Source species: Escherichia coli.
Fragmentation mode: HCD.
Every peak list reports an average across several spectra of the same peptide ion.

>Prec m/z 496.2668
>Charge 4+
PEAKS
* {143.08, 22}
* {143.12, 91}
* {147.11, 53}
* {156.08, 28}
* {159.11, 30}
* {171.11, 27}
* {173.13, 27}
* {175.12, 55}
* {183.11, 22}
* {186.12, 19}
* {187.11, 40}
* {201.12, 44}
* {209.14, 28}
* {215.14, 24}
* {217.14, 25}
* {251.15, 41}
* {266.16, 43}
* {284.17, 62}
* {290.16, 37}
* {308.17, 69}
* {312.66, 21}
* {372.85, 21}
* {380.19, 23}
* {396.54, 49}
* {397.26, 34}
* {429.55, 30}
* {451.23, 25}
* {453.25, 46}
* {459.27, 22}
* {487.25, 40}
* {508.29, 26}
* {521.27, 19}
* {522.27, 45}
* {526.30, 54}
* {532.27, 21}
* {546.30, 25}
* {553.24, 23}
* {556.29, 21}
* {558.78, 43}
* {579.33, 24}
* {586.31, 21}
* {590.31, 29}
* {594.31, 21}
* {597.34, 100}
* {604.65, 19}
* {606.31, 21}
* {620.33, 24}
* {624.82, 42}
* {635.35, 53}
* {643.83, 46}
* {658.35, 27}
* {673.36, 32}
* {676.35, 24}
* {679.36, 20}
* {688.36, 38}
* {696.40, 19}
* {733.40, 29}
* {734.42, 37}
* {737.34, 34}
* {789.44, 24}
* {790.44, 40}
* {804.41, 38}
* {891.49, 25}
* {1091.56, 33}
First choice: GLHVDLVHGKDDVAELHK [0.99]
Modified residues: none | Intensity explained: 48% | Protein match: 5-methyltetrahydropteroyltriglutamate--homocysteine methyltransferase (metE, P25665) | Organism: Escherichia coli | Stretches of unproven order: G1-L2, V4-D5, G9-D11
Matched peaks: 147.11 is y1, 284.17 is y2, 397.26 is y3, 526.30 is y4, 597.34 is y5, 696.40 is y6, 556.29 is y10++, 624.82 is y11++, 604.65 is y16+++, 171.11 is b2, 308.17 is b3, 522.27 is b5, 635.35 is b6, 734.42 is b7, 586.31 is b11++, 643.83 is b12++, 429.55 is b12+++, 266.16 is y2-H2O, 508.29 is y4-H2O, 579.33 is y5-H2O, 290.16 is b3-H2O, 143.12 is a2, 186.12 is internal-GK, 251.15 is internal-LH, 380.19 is internal-ELH, 451.23 is internal-AELH